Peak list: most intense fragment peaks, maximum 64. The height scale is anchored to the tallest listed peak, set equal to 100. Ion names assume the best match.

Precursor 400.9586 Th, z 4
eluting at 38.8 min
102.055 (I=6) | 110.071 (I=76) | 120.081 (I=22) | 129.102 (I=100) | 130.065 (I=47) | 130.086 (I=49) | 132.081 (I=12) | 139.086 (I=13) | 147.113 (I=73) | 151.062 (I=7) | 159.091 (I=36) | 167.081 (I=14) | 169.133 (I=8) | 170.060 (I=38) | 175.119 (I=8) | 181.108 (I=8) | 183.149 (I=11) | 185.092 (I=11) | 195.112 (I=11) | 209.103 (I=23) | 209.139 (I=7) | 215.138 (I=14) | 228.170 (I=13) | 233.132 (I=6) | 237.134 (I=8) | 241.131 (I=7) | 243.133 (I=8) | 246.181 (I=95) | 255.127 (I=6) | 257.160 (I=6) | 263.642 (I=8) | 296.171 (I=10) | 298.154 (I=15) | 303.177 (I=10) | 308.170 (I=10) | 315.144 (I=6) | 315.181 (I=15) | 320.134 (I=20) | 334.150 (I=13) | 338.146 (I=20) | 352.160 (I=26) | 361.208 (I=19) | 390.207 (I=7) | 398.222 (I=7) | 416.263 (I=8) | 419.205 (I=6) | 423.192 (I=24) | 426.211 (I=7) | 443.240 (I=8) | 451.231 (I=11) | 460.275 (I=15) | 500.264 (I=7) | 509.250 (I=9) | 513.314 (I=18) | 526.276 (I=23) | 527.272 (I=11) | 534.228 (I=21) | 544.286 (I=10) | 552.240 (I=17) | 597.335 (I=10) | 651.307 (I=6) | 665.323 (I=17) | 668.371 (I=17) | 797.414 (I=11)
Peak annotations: 147.113 (y_1), 246.181 (y_2), 361.208 (y_3), 181.108 (y_3(2+)), 460.275 (y_4), 597.335 (y_5), 668.371 (y_6), 797.414 (y_7), 315.181 (b_2), 443.240 (b_3), 544.286 (b_4), 129.102 (y_1-H2O), 130.086 (y_1-NH3), 228.170 (y_2-H2O), 390.207 (y_7-H2O(2+)), 298.154 (b_2-NH3), 426.211 (b_3-NH3), 526.276 (b_4-H2O), 263.642 (b_4-H2O(2+)), 209.103 (internal AH), 209.139 (internal HV-CO), 215.138 (internal IE-CO), 237.134 (internal HV), 243.133 (internal IE), 308.170 (internal AHV), 315.144 (internal WQ), 320.134 (internal EAH-H2O), 338.146 (internal EAH), 352.160 (internal HVD), 451.231 (internal IEAH), 102.055 (immonium E), 110.071 (immonium H), 159.091 (immonium W)
What it could be:
1. KWQTM(+15.99)IEAHVDVK, probability 0.99
PTMs: oxidation on M5
Theoretical neutral mass: 1599.8079 Da
Precursor error: -1.6 ppm
Intensity explained: 65%
Taxon: Homo sapiens
Measured neutral mass: 1599.805 Da
Order taken from the database: K1-W2, M5-I6

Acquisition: The sample was obtained from Homo sapiens. Experimental condition: material: fibroblast cells; treatment: interleukin 1-beta; extract: nuclear protein fraction; method: data-dependent LC-MS/MS, Q Exactive, label-free. Proteolysis was carried out with trypsin. Fragmentation was done with HCD.